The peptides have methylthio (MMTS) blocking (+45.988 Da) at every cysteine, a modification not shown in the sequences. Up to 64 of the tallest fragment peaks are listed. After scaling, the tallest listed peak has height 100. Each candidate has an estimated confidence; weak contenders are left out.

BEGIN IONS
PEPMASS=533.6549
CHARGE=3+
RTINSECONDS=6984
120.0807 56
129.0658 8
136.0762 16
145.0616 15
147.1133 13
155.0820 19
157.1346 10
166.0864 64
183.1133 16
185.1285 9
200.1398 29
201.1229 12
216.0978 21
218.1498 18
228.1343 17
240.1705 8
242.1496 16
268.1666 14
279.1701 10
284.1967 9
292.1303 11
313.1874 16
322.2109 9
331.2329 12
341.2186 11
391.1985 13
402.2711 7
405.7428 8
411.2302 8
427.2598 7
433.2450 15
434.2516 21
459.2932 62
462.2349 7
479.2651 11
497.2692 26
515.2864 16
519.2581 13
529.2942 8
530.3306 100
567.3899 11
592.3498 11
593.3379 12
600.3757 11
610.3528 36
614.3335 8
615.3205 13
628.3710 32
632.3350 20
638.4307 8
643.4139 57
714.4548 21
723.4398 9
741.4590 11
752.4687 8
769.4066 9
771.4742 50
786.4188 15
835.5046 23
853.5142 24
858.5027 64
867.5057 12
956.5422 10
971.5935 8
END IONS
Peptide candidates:
- QVLSSLLSGALAGALAK, 99%
Elemental formula: C71H127N19O22 | Intensity explained: 59% | Cleavages seen: 14 of 16 | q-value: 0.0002 | Protein: Mitochondrial coenzyme A transporter SLC25A42 (Slc25a42, P0C546) | Taxon: Rattus norvegicus | Observed mass: 1597.943 Da | Order not fixed by the main ion series: Q1-V2
Peak labels:
y1 147.11
y2 218.15
y3 331.23
y4 402.27
y5 459.29
y6 530.33
y7 643.41
y7++ 322.21
y8 714.45
y9 771.47
y10 858.50
y11 971.59
b2 228.13
b3 341.22
b5 515.29
b6 628.37
b7 741.46
b10 956.54
y2-NH3 201.12
b5-H2O 497.27
b6-H2O 610.35
b7-H2O 723.44
a2 200.14
a6 600.38
internal GA 129.07
internal SG 145.06
internal AL-CO 157.13
internal AL 185.13
internal SGA 216.10
internal GAL 242.15
internal GALA 313.19

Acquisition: Organism(s): Rattus norvegicus. Protein digestion was performed with trypsin. Instrument: Orbitrap Exploris 480; fragmentation: HCD.